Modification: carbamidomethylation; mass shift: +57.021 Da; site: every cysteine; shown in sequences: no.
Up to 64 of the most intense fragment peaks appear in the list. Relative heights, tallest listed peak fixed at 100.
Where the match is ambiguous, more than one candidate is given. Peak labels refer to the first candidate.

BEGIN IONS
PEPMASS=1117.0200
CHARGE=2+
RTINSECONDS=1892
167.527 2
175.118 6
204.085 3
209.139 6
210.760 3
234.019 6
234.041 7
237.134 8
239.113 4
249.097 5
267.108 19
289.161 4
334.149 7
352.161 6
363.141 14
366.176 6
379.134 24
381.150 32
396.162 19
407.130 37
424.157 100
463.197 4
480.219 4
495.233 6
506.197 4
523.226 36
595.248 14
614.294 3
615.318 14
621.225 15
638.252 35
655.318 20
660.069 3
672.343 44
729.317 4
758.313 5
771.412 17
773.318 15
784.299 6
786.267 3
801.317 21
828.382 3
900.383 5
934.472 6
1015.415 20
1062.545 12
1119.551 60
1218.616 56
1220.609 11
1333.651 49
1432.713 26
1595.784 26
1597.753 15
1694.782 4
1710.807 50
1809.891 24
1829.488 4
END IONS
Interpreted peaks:
| m/z | ion |
|---|---|
| 175.118 | y1 |
| 209.139 | int HV-28 |
| 237.134 | int HV |
| 239.113 | int EH-28 |
| 249.097 | int EH-18 |
| 267.108 | int EH |
| 289.161 | y2 |
| 352.161 | int HVD |
| 366.176 | int EHV |
| 396.162 | a3 |
| 407.130 | b3-17 |
| 424.157 | b3 |
| 495.233 | a4 |
| 506.197 | b4-17 |
| 523.226 | b4 |
| 615.318 | y5 |
| 621.225 | b5-17 |
| 638.252 | b5 |
| 655.318 | y6-17 |
| 672.343 | y6 |
| 771.412 | y7 |
| 773.318 | a6 |
| 784.299 | b6-17 |
| 801.317 | b6 |
| 900.383 | b7 |
| 934.472 | y8 |
| 1015.415 | b8 |
| 1062.545 | y10 |
| 1119.551 | y11 |
| 1218.616 | y12 |
| 1333.651 | y13 |
| 1432.713 | y14 |
| 1595.784 | y15 |
| 1710.807 | y16 |
| 1809.891 | y17 |
Possible identities:
* [Carbamyl]-NEHVDYVDVGGAYVGPTQNR	99%
PTMs: carbamylation on the N-terminus
Monoisotopic mass: 2232.0196 Da
Precursor mass error: +2.6 ppm
Source protein: Amine oxidase [flavin-containing] A (MAOA, P21397)
Residues: 57-76
Taxon: Homo sapiens
Precursor neutral mass: 2232.025 Da

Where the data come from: The sample under study is from Homo sapiens. Digestion protease: trypsin. The technique used to fragment the peptides was HCD.